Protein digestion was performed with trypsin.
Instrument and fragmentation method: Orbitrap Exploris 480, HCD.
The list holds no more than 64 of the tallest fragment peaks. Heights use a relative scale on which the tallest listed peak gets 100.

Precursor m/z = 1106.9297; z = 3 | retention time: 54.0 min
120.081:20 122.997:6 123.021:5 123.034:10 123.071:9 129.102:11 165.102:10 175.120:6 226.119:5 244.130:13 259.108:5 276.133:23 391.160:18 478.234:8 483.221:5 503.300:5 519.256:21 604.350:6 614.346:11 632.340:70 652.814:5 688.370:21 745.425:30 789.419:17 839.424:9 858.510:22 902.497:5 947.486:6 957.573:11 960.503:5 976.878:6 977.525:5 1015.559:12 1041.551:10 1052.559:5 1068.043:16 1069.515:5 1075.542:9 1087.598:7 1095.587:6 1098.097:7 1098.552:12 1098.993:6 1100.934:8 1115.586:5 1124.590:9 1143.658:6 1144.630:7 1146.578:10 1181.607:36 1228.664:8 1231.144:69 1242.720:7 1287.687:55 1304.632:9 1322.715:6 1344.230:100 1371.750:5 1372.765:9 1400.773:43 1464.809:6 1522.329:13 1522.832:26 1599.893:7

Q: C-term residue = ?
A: R, that is, arginine.

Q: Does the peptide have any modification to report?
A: Nope.

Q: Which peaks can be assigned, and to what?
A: imm(F) (120.081) | y1+ (175.120) | DK internal (244.130) | b2-NH3+ (259.108) | b2+ (276.133) | b3+ (391.160) | y4+ (503.300) | b4+ (519.256) | a5+ (604.350) | b5+ (632.340) | b6+ (745.425) | y15++ (839.424) | b7+ (858.510) | y8+ (947.486) | b8+ (957.573) | y17++ (960.503) | y26+++ (976.878) | y19++ (1068.043) | y10+ (1075.542) | parent-H2O+++ (1100.934) | y20-H2O++ (1115.586) | y20++ (1124.590) | y11+ (1146.578) | y21++ (1181.607) | b22-NH3++ (1228.664) | y22++ (1231.144) | y23++ (1287.687) | b24++ (1344.230) | y25++ (1400.773) | y26++ (1464.809) | y27++ (1522.329) | y27++ isotope (1522.832)

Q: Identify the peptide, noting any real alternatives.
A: FQDKILIVNLSQLERVFEAGATVDENTLR - 99%